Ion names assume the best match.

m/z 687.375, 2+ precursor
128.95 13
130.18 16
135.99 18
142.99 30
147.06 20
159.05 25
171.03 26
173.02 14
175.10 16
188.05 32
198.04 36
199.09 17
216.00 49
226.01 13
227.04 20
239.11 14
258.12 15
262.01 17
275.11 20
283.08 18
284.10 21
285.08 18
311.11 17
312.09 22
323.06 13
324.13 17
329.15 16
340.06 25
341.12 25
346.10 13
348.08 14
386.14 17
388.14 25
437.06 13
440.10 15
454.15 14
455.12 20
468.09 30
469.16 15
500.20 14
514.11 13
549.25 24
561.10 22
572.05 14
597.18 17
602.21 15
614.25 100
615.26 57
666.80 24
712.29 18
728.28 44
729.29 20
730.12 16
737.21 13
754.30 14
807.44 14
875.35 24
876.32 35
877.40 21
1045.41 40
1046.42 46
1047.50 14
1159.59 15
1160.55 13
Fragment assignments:
y1 +K	147.06
y2 +Q	275.11
y3 +L	388.14
y5 +PE	614.25
y6 +N	728.28
y7 +F	875.35
y9 +GL	1045.41
b2 +NT	216.00
b3 +L	329.15
b4 +G	386.14
y4-NH3	500.20
y5-NH3	597.18
b2-H2O	198.04
b3-H2O	311.11
b3-NH3	312.09
a2	188.05
y6 isotope	729.29
First choice: NTLGLFNPELQK - 99%
Modifications: none
Molecular formula: C62H100N16O19
Share of listed intensity explained: 36%
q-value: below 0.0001
Protein match: NmrA-like (Tery_3563, Q10YM7)
Species: Trichodesmium erythraeum
Residues whose order the peaks leave open: N1-T2, P8-E9

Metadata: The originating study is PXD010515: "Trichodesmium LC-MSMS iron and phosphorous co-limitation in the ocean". Source organism: Trichodesmium erythraeum IMS101. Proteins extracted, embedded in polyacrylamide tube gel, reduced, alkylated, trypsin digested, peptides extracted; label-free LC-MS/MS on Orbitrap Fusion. Protein digestion was performed with trypsin. Data acquired on Orbitrap Fusion. Fragment masses are of low resolution, good to about 0.5 m/z.